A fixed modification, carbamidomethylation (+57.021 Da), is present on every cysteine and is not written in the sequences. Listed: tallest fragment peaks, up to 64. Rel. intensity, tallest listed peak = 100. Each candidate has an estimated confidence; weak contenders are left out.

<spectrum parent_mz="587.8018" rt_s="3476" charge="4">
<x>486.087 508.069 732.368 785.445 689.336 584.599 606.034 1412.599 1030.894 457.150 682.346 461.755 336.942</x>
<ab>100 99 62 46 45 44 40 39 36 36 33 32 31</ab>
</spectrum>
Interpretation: GSPHPGVGVPTYYNHPEALK(+72.02)R (outside chance)
Precursor neutral mass: 2347.178 Da
Peak identities: y6 at 785.445, y7++ at 461.755, y11++ at 732.368, b8 at 689.336

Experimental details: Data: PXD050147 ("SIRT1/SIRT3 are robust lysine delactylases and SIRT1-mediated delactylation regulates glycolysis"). Sample from Homo sapiens. HepG2 cell lysates were digested in solution with trypsin. Peptides were enriched with pan anti-Kla or pan anti-Kac antibody beads in NETN buffer, eluted with 0.1% TFA, and analysed label-free on a Q Exactive HF. Recorded for this sample: strain: HepG2; material: cells; health: hepatoblastoma; genotype: wild type; extract: lysine lactylation peptide enrichment (pan anti-Kla). Digestion: trypsin. Acquisition details: instrument Q Exactive HF, fragmentation HCD.